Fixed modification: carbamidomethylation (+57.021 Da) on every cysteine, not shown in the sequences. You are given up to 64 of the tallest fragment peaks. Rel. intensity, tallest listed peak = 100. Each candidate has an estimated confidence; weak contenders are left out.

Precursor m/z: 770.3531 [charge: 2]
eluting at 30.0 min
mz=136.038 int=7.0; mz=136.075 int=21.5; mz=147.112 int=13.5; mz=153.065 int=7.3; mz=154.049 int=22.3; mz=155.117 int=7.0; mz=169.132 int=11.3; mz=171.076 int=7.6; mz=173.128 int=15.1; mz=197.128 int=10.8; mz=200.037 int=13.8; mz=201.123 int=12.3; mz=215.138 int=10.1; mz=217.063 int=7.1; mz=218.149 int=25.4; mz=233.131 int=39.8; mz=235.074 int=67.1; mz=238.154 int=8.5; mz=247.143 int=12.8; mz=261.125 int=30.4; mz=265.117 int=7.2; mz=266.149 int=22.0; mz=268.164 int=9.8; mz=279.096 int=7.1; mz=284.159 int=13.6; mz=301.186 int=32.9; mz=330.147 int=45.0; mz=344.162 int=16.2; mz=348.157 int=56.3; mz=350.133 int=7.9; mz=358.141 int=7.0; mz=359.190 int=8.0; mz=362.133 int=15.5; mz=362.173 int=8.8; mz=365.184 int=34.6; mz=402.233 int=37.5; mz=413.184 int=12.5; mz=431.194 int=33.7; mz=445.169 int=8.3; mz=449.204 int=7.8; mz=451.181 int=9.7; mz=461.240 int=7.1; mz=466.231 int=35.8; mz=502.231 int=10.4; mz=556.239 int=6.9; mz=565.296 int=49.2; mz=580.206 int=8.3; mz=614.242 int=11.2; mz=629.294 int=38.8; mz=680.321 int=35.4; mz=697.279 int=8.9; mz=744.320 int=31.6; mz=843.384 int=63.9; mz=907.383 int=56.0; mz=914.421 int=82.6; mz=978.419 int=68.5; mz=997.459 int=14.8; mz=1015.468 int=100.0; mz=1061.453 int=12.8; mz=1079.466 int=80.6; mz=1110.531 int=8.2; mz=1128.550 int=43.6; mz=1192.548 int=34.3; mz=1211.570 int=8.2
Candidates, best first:
1) ISM[+15.9949]LTAYDYTM[+15.9949]AK, 0.99
Chemical formula: C67H106N14O23S2
Theoretical neutral mass: 1538.6997 Da
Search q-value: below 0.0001
Taxon: Flavobacterium johnsoniae
Neutral mass: 1538.692 Da
Residues the ladder does not order: I1-S2
Annotated peaks:
mz=136.038 int=7.0 <none>; mz=136.075 int=21.5 <imm Y>; mz=147.112 int=13.5 <y(1)+>; mz=153.065 int=7.3 <none>; mz=154.049 int=22.3 <none>; mz=155.117 int=7.0 <none>; mz=169.132 int=11.3 <none>; mz=171.076 int=7.6 <none>; mz=173.128 int=15.1 <a(2)+>; mz=197.128 int=10.8 <none>; mz=200.037 int=13.8 <none>; mz=201.123 int=12.3 <b(2)+>; mz=215.138 int=10.1 <none>; mz=217.063 int=7.1 <none>; mz=218.149 int=25.4 <y(2)+>; mz=233.131 int=39.8 <none>; mz=235.074 int=67.1 <none>; mz=238.154 int=8.5 <none>; mz=247.143 int=12.8 <none>; mz=261.125 int=30.4 <none>; mz=265.117 int=7.2 <none>; mz=266.149 int=22.0 <none>; mz=268.164 int=9.8 <none>; mz=279.096 int=7.1 <none>; mz=284.159 int=13.6 <b(3)-CH4SO+>; mz=301.186 int=32.9 <y(3)-CH4SO+>; mz=330.147 int=45.0 <b(3)-H2O+>; mz=344.162 int=16.2 <int(M[+15.9949]LT-H2O)>; mz=348.157 int=56.3 <b(3)+>; mz=350.133 int=7.9 <int(AYD)>; mz=358.141 int=7.0 <none>; mz=359.190 int=8.0 <none>; mz=362.133 int=15.5 <none>; mz=362.173 int=8.8 <int(M[+15.9949]LT)>; mz=365.184 int=34.6 <y(3)+>; mz=402.233 int=37.5 <y(4)-CH4SO+>; mz=413.184 int=12.5 <none>; mz=431.194 int=33.7 <none>; mz=445.169 int=8.3 <none>; mz=449.204 int=7.8 <y(4)-NH3+>; mz=451.181 int=9.7 <int(TAYD)>; mz=461.240 int=7.1 <b(4)+>; mz=466.231 int=35.8 <y(4)+>; mz=502.231 int=10.4 <none>; mz=556.239 int=6.9 <none>; mz=565.296 int=49.2 <y(5)-CH4SO+>; mz=580.206 int=8.3 <none>; mz=614.242 int=11.2 <none>; mz=629.294 int=38.8 <y(5)+>; mz=680.321 int=35.4 <y(6)-CH4SO+>; mz=697.279 int=8.9 <none>; mz=744.320 int=31.6 <y(6)+>; mz=843.384 int=63.9 <y(7)-CH4SO+>; mz=907.383 int=56.0 <y(7)+>; mz=914.421 int=82.6 <y(8)-CH4SO+>; mz=978.419 int=68.5 <y(8)+>; mz=997.459 int=14.8 <none>; mz=1015.468 int=100.0 <y(9)-CH4SO+>; mz=1061.453 int=12.8 <y(9)-H2O+>; mz=1079.466 int=80.6 <y(9)+>; mz=1110.531 int=8.2 <none>; mz=1128.550 int=43.6 <y(10)-CH4SO+>; mz=1192.548 int=34.3 <y(10)+>; mz=1211.570 int=8.2 <none>

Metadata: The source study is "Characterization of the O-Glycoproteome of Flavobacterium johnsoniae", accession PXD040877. organism=Flavobacterium johnsoniae UW101. Sample conditions: strain: UW101; material: soluble fraction; extract: SDS-PAGE gel bands, trypsin digest. The protease used was trypsin. The instrument used was Orbitrap Fusion Lumos.